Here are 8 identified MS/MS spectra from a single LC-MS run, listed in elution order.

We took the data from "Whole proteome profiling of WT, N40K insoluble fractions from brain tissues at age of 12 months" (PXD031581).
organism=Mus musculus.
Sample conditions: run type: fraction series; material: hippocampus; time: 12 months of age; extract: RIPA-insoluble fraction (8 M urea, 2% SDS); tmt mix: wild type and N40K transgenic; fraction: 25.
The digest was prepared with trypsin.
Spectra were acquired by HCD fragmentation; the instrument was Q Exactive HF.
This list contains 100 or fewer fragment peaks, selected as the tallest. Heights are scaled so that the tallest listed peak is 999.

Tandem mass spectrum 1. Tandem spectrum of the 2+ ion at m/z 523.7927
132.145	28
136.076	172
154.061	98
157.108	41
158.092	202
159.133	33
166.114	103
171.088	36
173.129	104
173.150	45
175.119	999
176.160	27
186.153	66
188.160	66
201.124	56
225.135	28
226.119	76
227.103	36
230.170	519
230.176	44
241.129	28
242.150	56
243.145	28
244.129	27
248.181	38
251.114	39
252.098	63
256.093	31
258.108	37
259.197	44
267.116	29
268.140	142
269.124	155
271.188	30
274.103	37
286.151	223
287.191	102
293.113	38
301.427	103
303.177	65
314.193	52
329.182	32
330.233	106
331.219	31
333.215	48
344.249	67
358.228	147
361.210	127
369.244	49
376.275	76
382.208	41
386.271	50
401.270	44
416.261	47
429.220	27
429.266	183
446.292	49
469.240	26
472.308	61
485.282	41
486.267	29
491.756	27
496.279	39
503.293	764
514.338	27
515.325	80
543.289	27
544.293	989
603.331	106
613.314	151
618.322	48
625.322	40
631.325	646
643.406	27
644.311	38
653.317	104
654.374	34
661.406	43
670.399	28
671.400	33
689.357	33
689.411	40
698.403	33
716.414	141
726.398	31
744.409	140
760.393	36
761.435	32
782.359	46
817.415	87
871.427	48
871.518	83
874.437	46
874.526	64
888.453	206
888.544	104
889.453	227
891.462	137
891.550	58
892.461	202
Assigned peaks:
- 175.119: y(1) +R
- 303.177: y(2) +Q
- 416.261: y(3) +L
- 503.293: y(4) +S
- 618.322: y(5) +D
- 689.357: y(6) +A
- 760.393: y(7) +A
- 287.191: b(1) +(tmt)-G
- 358.228: b(2) +A
- 429.266: b(3) +A
- 544.293: b(4) +D
- 631.325: b(5) +S
- 744.409: b(6) +L
- 157.108: y(1)-H2O
- 158.092: y(1)-NH3
- 286.151: y(2)-NH3
- 485.282: y(4)-H2O
- 486.267: y(4)-NH3
- 243.145: y(4)-H2O^2
- 613.314: b(5)-H2O
- 726.398: b(6)-H2O
- 259.197: a(1)
- 330.233: a(2)
- 401.270: a(3)
- 603.331: a(5)
- 716.414: a(6)
- 173.129: SL-CO internal
- 201.124: SL internal
- 242.150: LQ internal
- 256.093: ADS-H2O internal
- 258.108: AAD internal
- 274.103: ADS internal
- 329.182: SLQ internal
- 230.170: intact tag
Suggested sequence: (tmt)-GAADSLQR
Estimated probability: 0.99
Lower-ranked matches: none
Chemical formula: C40[13C]4H76N13[15N]O15
Calculated mass: 1045.5719 Da
Precursor error: -1.0 ppm
Source protein: Transmembrane protein 132B (Tmem132b, F7BAB2)
Protein positions: 26-33
Order not shown by the fragments: none

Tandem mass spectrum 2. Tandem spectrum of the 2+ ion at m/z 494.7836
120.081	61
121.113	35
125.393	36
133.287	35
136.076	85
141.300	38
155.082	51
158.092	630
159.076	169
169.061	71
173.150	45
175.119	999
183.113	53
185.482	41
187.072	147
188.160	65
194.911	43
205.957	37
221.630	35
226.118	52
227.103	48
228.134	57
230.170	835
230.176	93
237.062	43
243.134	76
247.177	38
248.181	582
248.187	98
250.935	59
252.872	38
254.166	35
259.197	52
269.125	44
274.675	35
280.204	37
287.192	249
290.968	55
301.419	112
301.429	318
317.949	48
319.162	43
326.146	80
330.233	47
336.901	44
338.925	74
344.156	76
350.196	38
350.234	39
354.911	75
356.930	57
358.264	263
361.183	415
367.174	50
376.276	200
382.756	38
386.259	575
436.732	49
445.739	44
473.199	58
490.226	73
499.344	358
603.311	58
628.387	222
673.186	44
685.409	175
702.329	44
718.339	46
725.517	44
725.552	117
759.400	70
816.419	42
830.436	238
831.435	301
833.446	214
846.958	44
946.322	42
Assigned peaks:
- 175.119: y(1) +R
- 361.183: y(3) +GE
- 490.226: y(4) +E
- 603.311: y(5) +I
- 287.192: b(1) +(tmt)-G
- 386.259: b(2) +V
- 499.344: b(3) +I
- 628.387: b(4) +E
- 685.409: b(5) +G
- 158.092: y(1)-NH3
- 344.156: y(3)-NH3
- 473.199: y(4)-NH3
- 259.197: a(1)
- 358.264: a(2)
- 159.076: EG-CO internal
- 169.061: EG-H2O internal
- 187.072: EG internal
- 243.134: IE internal
- 230.170: intact tag
Suggested sequence: (tmt)-GVIEGER
Estimated probability: 0.99
Lower-ranked matches: none
Chemical formula: C39[13C]4H74N11[15N]O14
Calculated mass: 987.5552 Da
Precursor error: -2.6 ppm
Source protein: Importin-11 (Ipo11, Q8K2V6)
Protein positions: 777-783
Order not shown by the fragments: none

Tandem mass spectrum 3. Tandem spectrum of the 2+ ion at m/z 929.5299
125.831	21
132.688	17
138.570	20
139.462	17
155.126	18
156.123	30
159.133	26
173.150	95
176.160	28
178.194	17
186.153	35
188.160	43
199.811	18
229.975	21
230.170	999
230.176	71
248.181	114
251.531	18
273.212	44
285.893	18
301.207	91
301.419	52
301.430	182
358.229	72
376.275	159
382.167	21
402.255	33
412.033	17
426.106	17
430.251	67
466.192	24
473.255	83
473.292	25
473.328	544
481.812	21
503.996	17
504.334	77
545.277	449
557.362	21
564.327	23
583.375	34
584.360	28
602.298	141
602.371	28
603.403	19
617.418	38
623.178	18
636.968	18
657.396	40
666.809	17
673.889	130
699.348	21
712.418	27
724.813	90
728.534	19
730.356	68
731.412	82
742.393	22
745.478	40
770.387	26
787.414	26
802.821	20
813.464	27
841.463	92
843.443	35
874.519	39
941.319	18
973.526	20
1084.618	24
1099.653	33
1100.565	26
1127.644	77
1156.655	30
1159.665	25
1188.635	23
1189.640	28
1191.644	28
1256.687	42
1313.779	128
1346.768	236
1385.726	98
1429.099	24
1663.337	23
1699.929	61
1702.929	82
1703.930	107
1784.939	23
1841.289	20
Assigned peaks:
- 376.275: y(1) +K(tmt)
- 473.328: y(2) +P
- 602.371: y(3) +E
- 731.412: y(4) +E
- 1313.779: y(8)
- 657.396: y(8)^2
- 301.207: b(1) +(tmt)-A
- 430.251: b(2) +E
- 545.277: b(3) +D
- 602.298: b(4) +G
- 699.348: b(5) +P
- 770.387: b(6) +A
- 1127.644: b(7) +K(tmt)
- 564.327: b(7)^2
- 1256.687: b(8) +E
- 1385.726: b(9) +E
- 584.360: y(3)-H2O
- 273.212: a(1)
- 402.255: a(2)
- 742.393: a(6)
- 1099.653: a(7)
- 583.375: GPAK(tmt) internal
- 230.170: intact tag
Suggested sequence: (tmt)-AEDGPAK(tmt)EEPK(tmt)
Estimated probability: 0.99
Lower-ranked matches: none
Chemical formula: C73[13C]12H139N16[15N]3O26
Calculated mass: 1857.0452 Da
Precursor error: +0.0 ppm
Source protein: Neuromodulin (Gap43, P06837)
Protein positions: 147-157
Order not shown by the fragments: none

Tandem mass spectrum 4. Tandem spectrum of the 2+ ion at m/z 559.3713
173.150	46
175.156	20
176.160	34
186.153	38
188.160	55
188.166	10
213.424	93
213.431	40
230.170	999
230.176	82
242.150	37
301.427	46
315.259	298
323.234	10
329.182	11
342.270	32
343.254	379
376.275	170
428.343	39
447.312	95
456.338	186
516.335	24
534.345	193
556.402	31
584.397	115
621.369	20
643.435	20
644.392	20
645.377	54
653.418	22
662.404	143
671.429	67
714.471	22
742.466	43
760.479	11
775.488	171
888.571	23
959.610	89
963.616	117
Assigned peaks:
- 376.275: y(1) +K(tmt)
- 447.312: y(2) +A
- 534.345: y(3) +S
- 775.488: y(6) +VAA
- 343.254: b(1) +(tmt)-L
- 584.397: b(4) +VAA
- 671.429: b(5) +S
- 742.466: b(6) +A
- 516.335: y(3)-H2O
- 653.418: b(5)-H2O
- 315.259: a(1)
- 556.402: a(4)
- 643.435: a(5)
- 714.471: a(6)
- 242.150: VAA internal
- 329.182: VAAS internal
- 230.170: intact tag
Suggested sequence: (tmt)-LVAASAK(tmt)
Estimated probability: 0.85
Lower-ranked matches: none
Chemical formula: C45[13C]8H94N10[15N]2O13
Calculated mass: 1116.7272 Da
Precursor error: +0.7 ppm
Source protein: Cyclin-dependent kinase 5 activator 2 (Cdk5r2, O35926)
Protein positions: 69-75
Order not shown by the fragments: V2-A4

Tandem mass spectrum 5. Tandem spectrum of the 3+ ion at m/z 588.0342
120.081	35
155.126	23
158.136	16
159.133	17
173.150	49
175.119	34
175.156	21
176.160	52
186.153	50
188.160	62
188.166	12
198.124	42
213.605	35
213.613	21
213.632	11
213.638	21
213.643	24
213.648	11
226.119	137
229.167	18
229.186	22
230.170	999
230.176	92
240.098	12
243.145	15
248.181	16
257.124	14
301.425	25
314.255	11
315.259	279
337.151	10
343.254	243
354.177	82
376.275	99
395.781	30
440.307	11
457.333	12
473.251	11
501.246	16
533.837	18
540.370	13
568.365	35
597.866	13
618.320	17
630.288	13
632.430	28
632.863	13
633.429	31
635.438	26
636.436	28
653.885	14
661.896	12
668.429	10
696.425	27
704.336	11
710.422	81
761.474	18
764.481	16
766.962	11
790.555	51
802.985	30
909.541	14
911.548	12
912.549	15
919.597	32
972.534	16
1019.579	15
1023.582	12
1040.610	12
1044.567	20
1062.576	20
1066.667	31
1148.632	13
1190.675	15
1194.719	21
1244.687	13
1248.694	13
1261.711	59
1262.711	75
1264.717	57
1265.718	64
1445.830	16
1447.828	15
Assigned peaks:
- 376.275: y(1) +K(tmt)
- 790.555: y(3) +GK(tmt)
- 395.781: y(3)^2
- 919.597: y(4) +E
- 1066.667: y(5) +F
- 533.837: y(5)^2
- 1194.719: y(6) +Q
- 597.866: y(6)^2
- 661.896: y(7)^2 +Q
- 710.422: y(8)^2 +P
- 343.254: b(1) +(tmt)-L
- 440.307: b(2) +P
- 568.365: b(3) +Q
- 696.425: b(4) +Q
- 972.534: b(6) +FE
- 315.259: a(1)
- 540.370: a(3)
- 668.429: a(4)
- 354.177: PQQ internal
- 501.246: PQQF internal
- 630.288: PQQFE internal
- 120.081: imm F
- 230.170: intact tag
Suggested sequence: (tmt)-LPQQFEGK(tmt)K(tmt)
Estimated probability: 0.99
Lower-ranked matches: none
Chemical formula: C73[13C]12H139N16[15N]3O20
Calculated mass: 1761.0757 Da
Precursor error: +2.9 ppm
Source protein: Laminin subunit alpha-2 (Lama2, Q60675)
Protein positions: 1233-1241
Order not shown by the fragments: G7-K8

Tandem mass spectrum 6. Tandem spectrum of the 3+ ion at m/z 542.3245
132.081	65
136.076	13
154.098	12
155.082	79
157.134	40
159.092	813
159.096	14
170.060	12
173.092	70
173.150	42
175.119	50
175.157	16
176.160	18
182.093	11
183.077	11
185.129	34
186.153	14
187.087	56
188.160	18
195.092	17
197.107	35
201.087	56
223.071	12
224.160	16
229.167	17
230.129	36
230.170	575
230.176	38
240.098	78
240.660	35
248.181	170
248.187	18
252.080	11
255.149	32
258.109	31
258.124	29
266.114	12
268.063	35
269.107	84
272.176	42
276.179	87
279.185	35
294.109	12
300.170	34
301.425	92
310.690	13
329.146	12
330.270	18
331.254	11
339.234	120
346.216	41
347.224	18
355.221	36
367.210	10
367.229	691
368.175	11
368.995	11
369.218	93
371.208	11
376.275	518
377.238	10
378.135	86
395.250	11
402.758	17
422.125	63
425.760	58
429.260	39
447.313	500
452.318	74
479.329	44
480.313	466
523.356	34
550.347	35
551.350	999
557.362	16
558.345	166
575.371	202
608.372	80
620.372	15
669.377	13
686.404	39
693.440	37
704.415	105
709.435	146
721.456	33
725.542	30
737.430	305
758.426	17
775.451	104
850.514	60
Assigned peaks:
- 376.275: y(1) +K(tmt)
- 447.313: y(2) +A
- 224.160: y(2)^2
- 575.371: y(3) +Q
- 704.415: y(4) +E
- 775.451: y(5) +A
- 367.229: b(1) +(tmt)-H
- 480.313: b(2) +I
- 240.660: b(2)^2
- 551.350: b(3) +A
- 276.179: b(3)^2
- 737.430: b(4) +W
- 369.218: b(4)^2
- 850.514: b(5) +L
- 425.760: b(5)^2
- 557.362: y(3)-H2O
- 558.345: y(3)-NH3
- 686.404: y(4)-H2O
- 758.426: y(5)-NH3
- 339.234: a(1)
- 452.318: a(2)
- 523.356: a(3)
- 709.435: a(4)
- 157.134: IA-CO internal
- 173.092: AE-CO internal
- 183.077: AE-H2O internal
- 185.129: IA internal
- 201.087: AE internal
- 230.129: AW-CO internal
- 240.098: EQ-H2O internal
- 258.109: EQ internal
- 258.124: AW internal
- 272.176: WL-CO internal
- 300.170: WL internal
- 329.146: AEQ internal
- 371.208: IAW internal
- 159.092: imm W
- 230.170: intact tag
Suggested sequence: (tmt)-HIAWLAEQAK(tmt)
Estimated probability: 0.99
Lower-ranked matches: none
Chemical formula: C70[13C]8H123N17[15N]2O18
Calculated mass: 1623.9503 Da
Precursor error: +0.9 ppm
Source protein: Beta-2-syntrophin (Sntb2, Q61235)
Protein positions: 308-317
Order not shown by the fragments: none

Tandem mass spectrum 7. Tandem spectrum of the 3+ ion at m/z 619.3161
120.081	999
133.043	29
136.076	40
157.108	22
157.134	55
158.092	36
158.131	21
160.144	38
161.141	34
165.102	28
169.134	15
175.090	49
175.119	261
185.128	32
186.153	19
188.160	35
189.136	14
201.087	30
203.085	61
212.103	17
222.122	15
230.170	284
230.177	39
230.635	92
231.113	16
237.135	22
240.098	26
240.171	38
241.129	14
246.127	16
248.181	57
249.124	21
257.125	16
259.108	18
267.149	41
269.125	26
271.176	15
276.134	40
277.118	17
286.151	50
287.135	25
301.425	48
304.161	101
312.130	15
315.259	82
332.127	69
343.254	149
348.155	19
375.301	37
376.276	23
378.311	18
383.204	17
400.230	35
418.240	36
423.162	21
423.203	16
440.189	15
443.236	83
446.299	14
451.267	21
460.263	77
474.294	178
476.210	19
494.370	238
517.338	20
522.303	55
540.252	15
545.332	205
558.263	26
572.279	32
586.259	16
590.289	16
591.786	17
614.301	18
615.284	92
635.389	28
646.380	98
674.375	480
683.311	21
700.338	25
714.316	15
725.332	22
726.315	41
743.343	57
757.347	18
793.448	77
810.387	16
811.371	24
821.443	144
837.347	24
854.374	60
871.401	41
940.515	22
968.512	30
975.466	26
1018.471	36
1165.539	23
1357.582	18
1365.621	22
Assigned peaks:
- 175.119: y(1) +R
- 304.161: y(2) +E
- 460.263: y(3) +R
- 230.635: y(3)^2
- 591.786: y(9)^2
- 757.347: y(12)^2 +MAE
- 343.254: b(1) +(tmt)-I
- 474.294: b(2) +M
- 545.332: b(3) +A
- 674.375: b(4) +E
- 821.443: b(5) +F
- 968.512: b(6) +F
- 157.108: y(1)-H2O
- 158.092: y(1)-NH3
- 286.151: y(2)-H2O
- 287.135: y(2)-NH3
- 443.236: y(3)-NH3
- 222.122: y(3)-NH3^2
- 558.263: y(4)-NH3
- 614.301: y(5)-H2O
- 615.284: y(5)-NH3
- 743.343: y(6)-NH3
- 871.401: y(7)-NH3
- 1018.471: y(8)-NH3
- 1165.539: y(9)-NH3
- 1365.621: y(11)-NH3
- 683.311: y(11)-NH3^2
- 315.259: a(1)
- 446.299: a(2)
- 517.338: a(3)
- 646.380: a(4)
- 793.448: a(5)
- 940.515: a(6)
- 175.090: MA-CO internal
- 201.087: AE internal
- 203.085: MA internal
- 249.124: EF-CO internal
- 257.125: QQ internal
- 259.108: EF-H2O internal
- 276.134: FQ internal
- 277.118: EF internal
- 332.127: MAE internal
- 348.155: AEF internal
- 423.203: FFQ internal
- 120.081: imm F
- 230.170: intact tag
Suggested sequence: (tmt)-IMAEFFQQGDRER
Estimated probability: 0.99
Lower-ranked matches: none
Chemical formula: C78[13C]4H127N22[15N]O24S
Calculated mass: 1854.9250 Da
Precursor error: +0.8 ppm
Order not shown by the fragments: Q7-D10

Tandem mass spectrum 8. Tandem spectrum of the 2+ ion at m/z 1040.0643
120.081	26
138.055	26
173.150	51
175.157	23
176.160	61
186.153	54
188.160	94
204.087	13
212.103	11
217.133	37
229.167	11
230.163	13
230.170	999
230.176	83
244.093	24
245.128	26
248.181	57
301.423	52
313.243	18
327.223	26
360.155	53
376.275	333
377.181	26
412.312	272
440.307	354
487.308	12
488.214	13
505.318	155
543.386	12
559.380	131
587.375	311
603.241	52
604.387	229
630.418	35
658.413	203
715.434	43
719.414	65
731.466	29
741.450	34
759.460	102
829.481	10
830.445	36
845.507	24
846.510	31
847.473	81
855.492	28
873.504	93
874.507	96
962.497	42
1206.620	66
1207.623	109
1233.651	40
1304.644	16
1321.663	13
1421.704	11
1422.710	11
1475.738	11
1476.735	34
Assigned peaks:
- 376.275: y(1) +K(tmt)
- 505.318: y(2) +E
- 604.387: y(3) +V
- 719.414: y(4) +D
- 847.473: y(5) +Q
- 962.497: y(6) +D
- 1206.620: y(8) +PF
- 1421.704: y(10) +TN
- 327.223: b(1) +(tmt)-P
- 440.307: b(2) +L
- 587.375: b(3) +F
- 658.413: b(4) +A
- 759.460: b(5) +T
- 873.504: b(6) +N
- 1475.738: b(11)
- 487.308: y(2)-H2O
- 830.445: y(5)-NH3
- 741.450: b(5)-H2O
- 855.492: b(6)-H2O
- 412.312: a(2)
- 559.380: a(3)
- 630.418: a(4)
- 731.466: a(5)
- 845.507: a(6)
- 212.103: NP internal
- 217.133: PF-CO internal
- 244.093: DQ internal
- 245.128: PF internal
- 360.155: PFD internal
- 488.214: PFDQ internal
- 603.241: PFDQD internal
- 120.081: imm F
- 230.170: intact tag
- 874.507: b(6)+i
- 1422.710: y(10)+i
Suggested sequence: (tmt)-PLFATNPFDQDVEK(tmt)
Estimated probability: 0.99
Lower-ranked matches: none
Chemical formula: C90[13C]8H149N19[15N]2O28
Calculated mass: 2078.1090 Da
Precursor error: +2.4 ppm
Source protein: Signal transducing adapter molecule 1 (Stam, P70297)
Protein positions: 2-15
Order not shown by the fragments: P7-F8